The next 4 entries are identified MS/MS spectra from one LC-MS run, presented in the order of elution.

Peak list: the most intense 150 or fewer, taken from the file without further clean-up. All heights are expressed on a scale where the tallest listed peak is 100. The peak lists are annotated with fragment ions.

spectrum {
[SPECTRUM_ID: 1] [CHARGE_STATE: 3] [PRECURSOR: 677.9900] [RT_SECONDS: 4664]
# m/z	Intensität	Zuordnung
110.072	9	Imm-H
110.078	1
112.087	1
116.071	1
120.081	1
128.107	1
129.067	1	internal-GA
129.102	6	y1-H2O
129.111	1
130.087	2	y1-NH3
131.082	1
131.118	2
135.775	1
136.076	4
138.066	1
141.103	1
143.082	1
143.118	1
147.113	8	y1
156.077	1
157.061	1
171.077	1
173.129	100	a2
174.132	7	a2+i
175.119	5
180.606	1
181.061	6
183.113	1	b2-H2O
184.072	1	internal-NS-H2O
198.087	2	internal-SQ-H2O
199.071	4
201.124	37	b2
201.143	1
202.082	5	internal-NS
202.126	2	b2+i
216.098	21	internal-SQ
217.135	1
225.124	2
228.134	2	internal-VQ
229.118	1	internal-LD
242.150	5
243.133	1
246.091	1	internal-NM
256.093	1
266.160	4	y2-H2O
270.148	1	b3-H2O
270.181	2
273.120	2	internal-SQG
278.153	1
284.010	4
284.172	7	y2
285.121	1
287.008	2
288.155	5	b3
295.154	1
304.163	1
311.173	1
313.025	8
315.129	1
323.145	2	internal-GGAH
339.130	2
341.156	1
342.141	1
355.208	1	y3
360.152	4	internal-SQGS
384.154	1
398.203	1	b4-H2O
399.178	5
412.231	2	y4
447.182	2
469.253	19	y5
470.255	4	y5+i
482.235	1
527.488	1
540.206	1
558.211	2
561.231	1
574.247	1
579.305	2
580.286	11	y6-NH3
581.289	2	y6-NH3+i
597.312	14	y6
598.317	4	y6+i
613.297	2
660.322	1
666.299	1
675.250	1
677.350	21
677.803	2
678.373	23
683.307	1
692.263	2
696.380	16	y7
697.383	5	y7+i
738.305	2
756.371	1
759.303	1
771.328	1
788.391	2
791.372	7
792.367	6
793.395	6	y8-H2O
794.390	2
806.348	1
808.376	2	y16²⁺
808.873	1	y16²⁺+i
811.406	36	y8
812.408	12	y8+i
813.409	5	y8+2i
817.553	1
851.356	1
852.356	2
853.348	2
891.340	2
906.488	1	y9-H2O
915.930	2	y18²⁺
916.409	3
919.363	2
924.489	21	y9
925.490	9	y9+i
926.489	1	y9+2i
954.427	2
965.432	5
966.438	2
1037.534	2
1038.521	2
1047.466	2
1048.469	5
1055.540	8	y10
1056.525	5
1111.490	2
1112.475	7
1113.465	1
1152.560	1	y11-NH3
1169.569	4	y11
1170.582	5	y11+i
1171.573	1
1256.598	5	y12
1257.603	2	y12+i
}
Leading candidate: SLSQGSTNSNMLDVQGGAHK isolated at M+1 (90%)
Formula: C81H135N27O32S | Intensity explained: 67%

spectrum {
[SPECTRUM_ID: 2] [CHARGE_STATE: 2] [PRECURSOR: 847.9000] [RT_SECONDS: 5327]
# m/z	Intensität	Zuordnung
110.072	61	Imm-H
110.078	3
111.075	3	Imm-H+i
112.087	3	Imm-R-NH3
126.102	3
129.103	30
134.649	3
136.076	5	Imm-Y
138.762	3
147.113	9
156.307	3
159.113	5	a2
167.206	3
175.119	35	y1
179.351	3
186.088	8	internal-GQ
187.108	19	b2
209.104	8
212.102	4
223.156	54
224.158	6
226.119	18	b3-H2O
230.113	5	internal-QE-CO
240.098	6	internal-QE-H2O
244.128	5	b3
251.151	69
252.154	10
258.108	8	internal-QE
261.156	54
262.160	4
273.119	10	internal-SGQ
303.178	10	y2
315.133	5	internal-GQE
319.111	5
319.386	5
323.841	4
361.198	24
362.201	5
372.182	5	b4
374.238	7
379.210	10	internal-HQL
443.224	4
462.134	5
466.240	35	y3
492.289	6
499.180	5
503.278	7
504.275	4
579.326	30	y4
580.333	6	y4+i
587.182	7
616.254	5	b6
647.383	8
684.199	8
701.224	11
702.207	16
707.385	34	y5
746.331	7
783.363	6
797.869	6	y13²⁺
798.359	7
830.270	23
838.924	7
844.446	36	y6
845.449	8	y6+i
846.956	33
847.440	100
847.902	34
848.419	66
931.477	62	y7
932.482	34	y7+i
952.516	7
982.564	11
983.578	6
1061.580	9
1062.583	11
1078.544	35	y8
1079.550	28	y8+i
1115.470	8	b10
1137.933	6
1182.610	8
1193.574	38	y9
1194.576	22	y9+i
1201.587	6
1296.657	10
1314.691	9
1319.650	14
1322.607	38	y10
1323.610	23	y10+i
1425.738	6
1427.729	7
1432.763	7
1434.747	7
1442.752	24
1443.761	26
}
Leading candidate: VSGQEDFSHQLYQR isolated at M+1 (90%)
Formula: C73H108N22O25 | Intensity explained: 44%

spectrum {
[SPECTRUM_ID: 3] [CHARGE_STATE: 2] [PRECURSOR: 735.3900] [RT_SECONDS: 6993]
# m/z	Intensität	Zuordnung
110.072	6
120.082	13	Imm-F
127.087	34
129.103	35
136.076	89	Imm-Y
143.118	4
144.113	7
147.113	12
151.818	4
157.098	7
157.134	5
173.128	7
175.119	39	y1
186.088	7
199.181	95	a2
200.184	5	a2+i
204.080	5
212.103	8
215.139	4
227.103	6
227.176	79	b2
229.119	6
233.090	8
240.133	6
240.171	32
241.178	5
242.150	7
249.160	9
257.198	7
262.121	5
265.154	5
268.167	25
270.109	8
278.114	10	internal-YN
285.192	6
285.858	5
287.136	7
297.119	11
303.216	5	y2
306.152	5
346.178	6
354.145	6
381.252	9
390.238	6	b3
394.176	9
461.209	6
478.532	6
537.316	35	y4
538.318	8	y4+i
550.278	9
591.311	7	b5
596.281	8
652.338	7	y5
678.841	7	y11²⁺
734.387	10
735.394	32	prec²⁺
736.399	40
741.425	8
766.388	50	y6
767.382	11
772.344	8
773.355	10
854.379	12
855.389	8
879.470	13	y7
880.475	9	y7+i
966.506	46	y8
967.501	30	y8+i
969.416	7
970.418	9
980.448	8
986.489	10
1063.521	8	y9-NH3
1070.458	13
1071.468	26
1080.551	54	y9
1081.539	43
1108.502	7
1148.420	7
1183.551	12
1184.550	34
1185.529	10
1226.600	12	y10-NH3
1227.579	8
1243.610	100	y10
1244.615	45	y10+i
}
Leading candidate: ILYNSLNDSFKR (99%)
Formula: C66H104N18O20 | Intensity explained: 55%

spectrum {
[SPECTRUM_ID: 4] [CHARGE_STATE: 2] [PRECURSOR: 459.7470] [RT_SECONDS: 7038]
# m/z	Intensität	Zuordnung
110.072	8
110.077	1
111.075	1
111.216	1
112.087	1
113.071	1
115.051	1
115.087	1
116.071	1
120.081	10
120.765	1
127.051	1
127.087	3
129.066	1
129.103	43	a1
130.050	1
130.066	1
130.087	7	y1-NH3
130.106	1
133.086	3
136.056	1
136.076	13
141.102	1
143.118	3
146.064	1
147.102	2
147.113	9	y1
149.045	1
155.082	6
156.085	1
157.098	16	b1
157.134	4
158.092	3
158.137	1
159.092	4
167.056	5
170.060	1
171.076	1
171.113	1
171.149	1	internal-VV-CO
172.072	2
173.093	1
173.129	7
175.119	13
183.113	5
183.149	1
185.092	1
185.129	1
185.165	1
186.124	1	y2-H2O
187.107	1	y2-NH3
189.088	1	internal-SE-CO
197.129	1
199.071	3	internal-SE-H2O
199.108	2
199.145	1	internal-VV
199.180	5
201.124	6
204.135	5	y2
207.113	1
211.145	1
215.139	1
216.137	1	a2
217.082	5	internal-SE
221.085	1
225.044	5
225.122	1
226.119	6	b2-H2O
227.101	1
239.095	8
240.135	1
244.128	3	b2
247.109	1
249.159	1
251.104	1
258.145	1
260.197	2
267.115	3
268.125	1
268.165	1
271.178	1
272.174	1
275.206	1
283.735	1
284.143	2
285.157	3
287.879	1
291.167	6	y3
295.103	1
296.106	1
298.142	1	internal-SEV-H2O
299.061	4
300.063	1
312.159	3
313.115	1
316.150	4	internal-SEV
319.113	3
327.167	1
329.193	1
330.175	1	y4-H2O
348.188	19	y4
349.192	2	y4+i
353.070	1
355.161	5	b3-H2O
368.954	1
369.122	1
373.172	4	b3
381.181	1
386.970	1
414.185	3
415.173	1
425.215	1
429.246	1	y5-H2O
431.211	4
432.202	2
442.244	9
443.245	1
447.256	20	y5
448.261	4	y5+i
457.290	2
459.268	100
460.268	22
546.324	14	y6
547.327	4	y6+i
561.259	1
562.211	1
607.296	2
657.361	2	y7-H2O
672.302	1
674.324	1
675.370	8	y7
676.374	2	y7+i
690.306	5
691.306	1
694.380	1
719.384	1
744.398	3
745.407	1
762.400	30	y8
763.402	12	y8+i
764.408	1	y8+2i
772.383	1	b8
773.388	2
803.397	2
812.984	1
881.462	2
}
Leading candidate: [Carbamyl]-LSEVVGSGK (99%)
Formula: C38H67N11O15 | Intensity explained: 40%

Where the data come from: Organism: Homo sapiens. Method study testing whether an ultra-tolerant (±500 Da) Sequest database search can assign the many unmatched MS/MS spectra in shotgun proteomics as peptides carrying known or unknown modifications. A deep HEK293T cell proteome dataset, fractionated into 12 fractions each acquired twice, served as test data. Sample conditions: strain: HEK293T; material: cells; method: Q Exactive, data-dependent MS/MS. The peptides come from proteins digested with trypsin. These are HCD spectra.